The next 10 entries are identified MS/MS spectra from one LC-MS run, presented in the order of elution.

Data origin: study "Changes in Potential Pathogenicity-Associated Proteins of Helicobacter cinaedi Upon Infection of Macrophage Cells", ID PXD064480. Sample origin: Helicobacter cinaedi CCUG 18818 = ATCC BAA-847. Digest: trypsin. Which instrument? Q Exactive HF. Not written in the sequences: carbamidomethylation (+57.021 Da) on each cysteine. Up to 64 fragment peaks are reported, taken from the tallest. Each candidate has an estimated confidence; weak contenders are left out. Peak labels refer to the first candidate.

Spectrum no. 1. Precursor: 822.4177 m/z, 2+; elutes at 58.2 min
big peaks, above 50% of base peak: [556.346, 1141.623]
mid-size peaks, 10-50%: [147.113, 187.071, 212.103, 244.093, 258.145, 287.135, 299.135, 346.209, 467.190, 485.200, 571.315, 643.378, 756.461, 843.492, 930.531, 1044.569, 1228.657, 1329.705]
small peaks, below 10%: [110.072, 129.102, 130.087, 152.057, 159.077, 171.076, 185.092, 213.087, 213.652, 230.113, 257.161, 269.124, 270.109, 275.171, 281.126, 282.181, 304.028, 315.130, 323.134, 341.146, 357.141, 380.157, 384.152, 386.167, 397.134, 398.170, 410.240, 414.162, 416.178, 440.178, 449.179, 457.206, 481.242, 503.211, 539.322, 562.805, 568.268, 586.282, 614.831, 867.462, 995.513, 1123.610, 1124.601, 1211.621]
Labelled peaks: 129.102 y1-H2O; 130.087 y1-NH3; 147.113 y1; 159.077 a2; 185.092 internal SP; 187.071 b2; 212.103 internal PN; 230.113 internal GAT; 244.093 b3; 257.161 y2-H2O; 258.145 y2-NH3; 275.171 y2; 281.126 internal SPN-H2O; 282.181 internal PLA; 287.135 a4; 299.135 internal SPN; 315.130 b4; 346.209 y3; 386.167 internal SPNS; 398.170 b5-H2O; 410.240 internal PLAQ; 416.178 b5; 485.200 b6-H2O; 503.211 b6; 539.322 y5-NH3; 556.346 y5; 562.805 y11-NH3++; 571.315 y11++; 586.282 internal PNSSLS; 614.831 y12++; 643.378 y6; 756.461 y7; 843.492 y8; 930.531 y9; 1044.569 y10; 1123.610 y11-H2O; 1124.601 y11-NH3; 1141.623 y11; 1211.621 y12-NH3; 1228.657 y12; 1329.705 y13
Suggested sequence: GEGATSPNSSLSPLAQK [0.99]
Formula: C68H114N20O27 | Mass error: +2.8 ppm | Explained intensity: 84% | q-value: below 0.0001 | Observed mass: 1642.821 Da

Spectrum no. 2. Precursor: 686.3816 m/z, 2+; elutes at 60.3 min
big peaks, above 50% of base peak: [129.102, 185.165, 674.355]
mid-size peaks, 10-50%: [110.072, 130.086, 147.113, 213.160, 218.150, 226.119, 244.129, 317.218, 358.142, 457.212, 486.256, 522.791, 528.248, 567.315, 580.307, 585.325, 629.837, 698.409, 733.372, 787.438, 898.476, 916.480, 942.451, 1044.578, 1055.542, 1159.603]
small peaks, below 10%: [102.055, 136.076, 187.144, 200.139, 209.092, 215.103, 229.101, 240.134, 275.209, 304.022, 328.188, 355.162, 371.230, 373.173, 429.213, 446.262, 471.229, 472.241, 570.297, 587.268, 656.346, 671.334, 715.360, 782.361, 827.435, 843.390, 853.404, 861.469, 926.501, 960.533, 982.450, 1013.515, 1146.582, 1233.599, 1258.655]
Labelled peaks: 102.055 Imm-E; 129.102 y1-H2O; 130.086 y1-NH3; 147.113 y1; 185.165 a2; 200.139 y2-H2O; 213.160 b2; 215.103 internal VD; 218.150 y2; 229.101 internal PM; 244.129 internal DK; 317.218 y3; 328.188 b3; 355.162 internal DKE-H2O; 358.142 internal PME; 371.230 internal KEL; 373.173 internal DKE; 446.262 y4; 457.212 internal PMEV; 471.229 internal ELPM; 472.241 internal VDKE; 486.256 internal DKEL; 522.791 y9++; 528.248 internal PMEVA; 567.315 b5-H2O; 580.307 y10++; 585.325 b5; 629.837 y11++; 656.346 y6-H2O; 674.355 y6; 698.409 b6; 787.438 y7; 898.476 y8-H2O; 916.480 y8; 926.501 b8; 1044.578 y9; 1055.542 b9; 1159.603 y10
Suggested sequence: IVDKELPMEVAK [0.99]
Formula: C61H106N14O19S | Mass error: +0.5 ppm | Explained intensity: 80% | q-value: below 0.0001 | Observed mass: 1370.749 Da

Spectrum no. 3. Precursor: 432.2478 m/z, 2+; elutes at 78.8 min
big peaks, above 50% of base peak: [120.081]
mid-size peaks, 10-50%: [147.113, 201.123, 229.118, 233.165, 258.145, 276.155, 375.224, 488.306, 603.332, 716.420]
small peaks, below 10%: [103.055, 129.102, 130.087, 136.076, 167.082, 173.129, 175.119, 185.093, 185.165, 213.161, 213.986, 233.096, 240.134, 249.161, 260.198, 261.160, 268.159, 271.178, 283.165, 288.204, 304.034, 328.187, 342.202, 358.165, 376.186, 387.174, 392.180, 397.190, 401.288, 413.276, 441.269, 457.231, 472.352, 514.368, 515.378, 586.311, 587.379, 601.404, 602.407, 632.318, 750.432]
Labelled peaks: 120.081 Imm-F; 129.102 y1-H2O; 130.087 y1-NH3; 147.113 y1; 185.165 internal LV-CO; 201.123 internal LD-CO; 213.161 internal LV; 229.118 internal LD; 233.165 a2; 258.145 y2-H2O; 261.160 b2; 276.155 y2; 328.187 internal DLV; 342.202 internal LDL; 375.224 y3; 376.186 b3; 441.269 internal LDLV; 457.231 internal DLVE; 488.306 y4; 586.311 y5-NH3; 603.332 y5; 716.420 y6
Suggested sequence: FLDLVEK [0.99]
Formula: C41H66N8O12 | Mass error: +1.2 ppm | Explained intensity: 80% | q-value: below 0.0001 | Observed mass: 862.481 Da

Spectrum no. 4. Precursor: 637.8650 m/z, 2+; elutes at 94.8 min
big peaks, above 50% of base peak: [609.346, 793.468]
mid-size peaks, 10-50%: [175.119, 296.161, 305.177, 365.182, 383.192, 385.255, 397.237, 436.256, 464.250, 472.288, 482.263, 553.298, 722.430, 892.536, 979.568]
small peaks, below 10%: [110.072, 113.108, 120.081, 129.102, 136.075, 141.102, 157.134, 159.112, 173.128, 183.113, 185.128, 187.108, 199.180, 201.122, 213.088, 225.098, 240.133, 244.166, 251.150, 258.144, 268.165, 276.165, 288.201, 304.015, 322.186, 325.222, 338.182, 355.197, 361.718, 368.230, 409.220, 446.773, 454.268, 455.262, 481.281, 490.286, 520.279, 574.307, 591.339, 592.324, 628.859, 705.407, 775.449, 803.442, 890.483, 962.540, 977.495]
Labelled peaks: 110.072 Imm-H; 157.134 internal AL-CO; 159.112 internal SV-CO; 173.128 internal LS-CO; 175.119 y1; 183.113 internal LS-H2O; 185.128 internal AL; 187.108 internal SV; 201.122 internal LS; 225.098 internal HS; 240.133 internal SVA-H2O; 251.150 internal LH; 258.144 internal SVA; 268.165 a3; 288.201 y2; 296.161 b3; 322.186 internal ALH; 338.182 internal LHS; 355.197 a4; 361.718 y6++; 365.182 b4-H2O; 368.230 y3-NH3; 383.192 b4; 385.255 y3; 397.237 y7++; 409.220 internal ALHS; 446.773 y8++; 454.268 a5; 455.262 y4-NH3; 464.250 b5-H2O; 472.288 y4; 481.281 y9-H2O++; 482.263 b5; 490.286 y9++; 553.298 b6; 591.339 y5-H2O; 592.324 y5-NH3; 609.346 y5; 628.859 precursor-H2O++; 705.407 y6-NH3; 722.430 y6; 775.449 a8; 793.468 y7; 803.442 b8; 892.536 y8; 962.540 y9-NH3; 979.568 y9
Suggested sequence: [Gln->pyro-Glu]-QALSVALHSPIR [0.99]
Formula: C57H95N17O16 | Mass error: +0.9 ppm | Explained intensity: 89% | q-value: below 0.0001 | Observed mass: 1273.715 Da

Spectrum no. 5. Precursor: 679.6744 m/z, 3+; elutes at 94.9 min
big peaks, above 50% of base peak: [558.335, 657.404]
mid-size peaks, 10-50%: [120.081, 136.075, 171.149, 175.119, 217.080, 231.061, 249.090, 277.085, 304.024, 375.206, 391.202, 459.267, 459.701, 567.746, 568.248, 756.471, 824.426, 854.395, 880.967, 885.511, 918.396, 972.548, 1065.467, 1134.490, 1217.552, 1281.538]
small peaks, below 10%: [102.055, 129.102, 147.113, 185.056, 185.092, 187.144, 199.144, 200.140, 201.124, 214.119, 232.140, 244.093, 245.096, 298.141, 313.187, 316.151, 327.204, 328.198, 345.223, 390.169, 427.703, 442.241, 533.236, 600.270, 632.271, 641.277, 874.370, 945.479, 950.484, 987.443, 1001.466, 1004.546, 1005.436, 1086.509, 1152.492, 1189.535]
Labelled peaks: 102.055 Imm-E; 120.081 Imm-F; 171.149 internal VV-CO; 175.119 y1; 199.144 internal VV; 214.119 internal VN; 217.080 internal SE; 232.140 y2; 249.090 a2; 277.085 b2; 298.141 internal SEV-H2O; 313.187 internal VVN; 316.151 internal SEV; 327.204 internal VNI; 328.198 y3-NH3; 345.223 y3; 390.169 b3; 442.241 y4-NH3; 459.267 y4; 459.701 b7++; 533.236 b8++; 558.335 y5; 567.746 b9-H2O++; 568.248 b9-H2O++ isotope; 632.271 b10-H2O++; 641.277 b10++; 657.404 y6; 756.471 y7; 824.426 y14++; 854.395 b7-CH4SO; 880.967 y15++; 885.511 y8; 918.396 b7; 945.479 y16++; 972.548 y9; 1001.466 b8-CH4SO; 1065.467 b8; 1134.490 b9-H2O; 1152.492 b9; 1281.538 b10
Suggested sequence: M[Oxidation]EINREEFSEVVVNIGR [0.99]
Formula: C86H141N25O30S | Mass error: +0.8 ppm | Explained intensity: 76% | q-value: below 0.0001 | Observed mass: 2036.001 Da

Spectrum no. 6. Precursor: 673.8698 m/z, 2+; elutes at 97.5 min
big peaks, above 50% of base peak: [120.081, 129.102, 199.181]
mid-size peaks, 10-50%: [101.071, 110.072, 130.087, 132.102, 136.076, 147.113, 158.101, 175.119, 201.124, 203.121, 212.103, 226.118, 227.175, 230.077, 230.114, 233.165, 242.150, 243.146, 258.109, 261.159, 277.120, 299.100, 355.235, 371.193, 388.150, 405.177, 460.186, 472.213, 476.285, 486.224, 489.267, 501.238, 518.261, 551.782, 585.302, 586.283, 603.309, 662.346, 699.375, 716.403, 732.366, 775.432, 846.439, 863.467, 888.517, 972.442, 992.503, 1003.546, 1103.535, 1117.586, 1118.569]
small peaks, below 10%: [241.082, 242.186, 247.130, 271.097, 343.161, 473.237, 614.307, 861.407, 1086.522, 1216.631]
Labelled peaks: 101.071 Imm-Q; 120.081 Imm-F; 132.102 y1; 199.181 a2; 227.175 b2; 247.130 y2; 343.161 y3-H2O; 355.235 b3; 371.193 internal LQE; 405.177 internal QEF; 472.213 internal NKND; 489.267 y4; 518.261 internal LQEF; 551.782 y9-H2O++; 585.302 y5-H2O; 586.283 y5-NH3; 603.309 y5; 699.375 y6-NH3; 716.403 y6; 846.439 y7-NH3; 863.467 y7; 992.503 y8; 1103.535 y9-NH3; 1216.631 y10-NH3
Suggested sequence: ILQEFLNKNDI [0.99]
Formula: C61H99N15O19 | Mass error: +0.7 ppm | Explained intensity: 43% | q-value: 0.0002 | Observed mass: 1345.725 Da

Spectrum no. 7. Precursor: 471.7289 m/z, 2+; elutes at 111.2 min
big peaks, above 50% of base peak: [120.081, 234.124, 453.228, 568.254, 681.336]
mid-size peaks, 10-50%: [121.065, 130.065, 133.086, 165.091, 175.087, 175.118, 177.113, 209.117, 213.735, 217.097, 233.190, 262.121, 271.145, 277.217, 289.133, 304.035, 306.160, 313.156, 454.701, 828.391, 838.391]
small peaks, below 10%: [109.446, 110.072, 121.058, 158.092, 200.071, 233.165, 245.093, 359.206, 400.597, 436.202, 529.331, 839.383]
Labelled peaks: 120.081 Imm-F; 158.092 y1-NH3; 175.118 y1; 234.124 a2; 245.093 b2-NH3; 262.121 b2; 289.133 y2-NH3; 306.160 y2; 436.202 y3-NH3; 453.228 y3; 568.254 y4; 681.336 y5; 828.391 y6
Suggested sequence: NFLDFMR [0.99]
Formula: C43H63N11O11S | Mass error: +0.3 ppm | Explained intensity: 58% | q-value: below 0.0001 | Observed mass: 941.443 Da

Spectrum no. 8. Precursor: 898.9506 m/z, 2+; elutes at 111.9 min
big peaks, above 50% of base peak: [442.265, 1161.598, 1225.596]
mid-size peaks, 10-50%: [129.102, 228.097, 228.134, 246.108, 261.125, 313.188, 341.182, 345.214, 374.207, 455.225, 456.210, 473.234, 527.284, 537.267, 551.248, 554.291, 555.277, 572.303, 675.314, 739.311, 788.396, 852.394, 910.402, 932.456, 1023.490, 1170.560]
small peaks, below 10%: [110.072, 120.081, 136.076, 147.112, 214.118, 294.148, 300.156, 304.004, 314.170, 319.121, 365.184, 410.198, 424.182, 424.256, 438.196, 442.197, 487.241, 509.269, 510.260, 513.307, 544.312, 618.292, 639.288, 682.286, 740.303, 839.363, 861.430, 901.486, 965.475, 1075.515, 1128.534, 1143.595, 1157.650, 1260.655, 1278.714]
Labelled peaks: 129.102 y1-H2O; 136.076 Imm-Y; 147.112 y1; 228.097 b3-H2O; 246.108 b3; 294.148 y2; 341.182 b4-H2O; 365.184 y3; 374.207 internal PYI; 424.256 internal LNVP; 455.225 b5-H2O; 456.210 b5-NH3; 473.234 b5; 544.312 a6; 551.248 y5; 554.291 b6-H2O; 555.277 b6-NH3; 572.303 b6; 618.292 y6-CH4SO; 675.314 y7-CH4SO; 682.286 y6; 739.311 y7; 788.396 y8-CH4SO; 852.394 y8; 965.475 y9; 1128.534 y10; 1161.598 y11-CH4SO; 1225.596 y11; 1260.655 y12-CH4SO
Suggested sequence: SGTLNVPYIIGMGEAM[Oxidation]K [0.99]
Formula: C78H129N19O25S2 | Mass error: +1.0 ppm | Explained intensity: 60% | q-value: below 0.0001 | Observed mass: 1795.887 Da

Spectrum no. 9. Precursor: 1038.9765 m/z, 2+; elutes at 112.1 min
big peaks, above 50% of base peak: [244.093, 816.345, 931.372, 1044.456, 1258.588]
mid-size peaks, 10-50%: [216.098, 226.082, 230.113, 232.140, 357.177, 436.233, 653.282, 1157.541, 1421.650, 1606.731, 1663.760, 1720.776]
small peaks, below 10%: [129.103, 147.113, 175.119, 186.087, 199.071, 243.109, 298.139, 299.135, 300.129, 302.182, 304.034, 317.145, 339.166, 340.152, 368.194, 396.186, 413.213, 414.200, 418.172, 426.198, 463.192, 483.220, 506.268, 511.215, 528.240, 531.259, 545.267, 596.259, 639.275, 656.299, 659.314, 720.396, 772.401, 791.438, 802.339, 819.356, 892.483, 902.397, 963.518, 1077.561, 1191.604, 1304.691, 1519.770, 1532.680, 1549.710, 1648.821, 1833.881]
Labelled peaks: 175.119 y1; 186.087 internal GQ; 216.098 a2; 226.082 b2-H2O; 232.140 y2; 243.109 internal GGQ; 244.093 b2; 300.129 internal GGGQ; 339.166 b3-H2O; 340.152 b3-NH3; 357.177 b3; 396.186 b4-H2O; 414.200 b4; 436.233 y4; 511.215 b6-NH3; 528.240 b6; 596.259 y5; 639.275 b7-NH3; 653.282 y6; 656.299 b7; 802.339 b8-NH3; 816.345 y7; 819.356 b8; 902.397 b9-H2O; 931.372 y8; 1044.456 y9; 1157.541 y10; 1258.588 y11; 1421.650 y12; 1532.680 y13-NH3; 1549.710 y13; 1606.731 y14; 1663.760 y15; 1720.776 y16
Suggested sequence: NELGGGQYTILDYGCGFGR [0.99]
Formula: C90H133N25O30S | Mass error: +0.7 ppm | Explained intensity: 81% | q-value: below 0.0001 | Observed mass: 2075.938 Da

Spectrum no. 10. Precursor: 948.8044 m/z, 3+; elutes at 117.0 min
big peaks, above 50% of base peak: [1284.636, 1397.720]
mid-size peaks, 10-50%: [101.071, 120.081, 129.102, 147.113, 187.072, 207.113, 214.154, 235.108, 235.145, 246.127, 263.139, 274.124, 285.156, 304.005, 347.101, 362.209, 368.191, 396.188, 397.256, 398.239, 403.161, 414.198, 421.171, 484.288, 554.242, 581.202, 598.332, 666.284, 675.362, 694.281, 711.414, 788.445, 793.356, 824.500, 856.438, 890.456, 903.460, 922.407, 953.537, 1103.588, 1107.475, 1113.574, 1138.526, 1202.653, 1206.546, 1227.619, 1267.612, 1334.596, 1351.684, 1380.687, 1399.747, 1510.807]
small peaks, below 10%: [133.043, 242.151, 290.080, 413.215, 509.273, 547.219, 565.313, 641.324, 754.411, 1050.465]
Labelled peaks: 101.071 Imm-Q; 120.081 Imm-F; 129.102 y1-H2O; 133.043 Imm-C(cam); 147.113 y1; 187.072 internal GE; 207.113 a2; 214.154 internal QI-CO; 235.108 b2; 242.151 internal QI; 246.127 internal CI-CO; 274.124 internal CI; 285.156 internal QGV; 290.080 internal EC; 347.101 internal GEC; 397.256 y3; 398.239 internal GVQI; 403.161 b4-H2O; 413.215 internal QGVQ; 414.198 internal VEQG; 421.171 b4; 484.288 y4; 581.202 b5; 598.332 y5; 694.281 b6; 711.414 y6; 793.356 b7; 824.500 y7; 953.537 y8; 1050.465 b9; 1107.475 b10; 1113.574 y9; 1206.546 b11; 1227.619 y10; 1267.612 y11-NH3; 1284.636 y11; 1334.596 b12; 1380.687 y12-NH3; 1397.720 y12; 1510.807 y13
Suggested sequence: FSGECIVEQGVQILGNCEIINSHIK [0.99]
Formula: C122H198N34O40S2 | Mass error: -1.1 ppm | Explained intensity: 71% | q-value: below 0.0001 | Observed mass: 2843.391 Da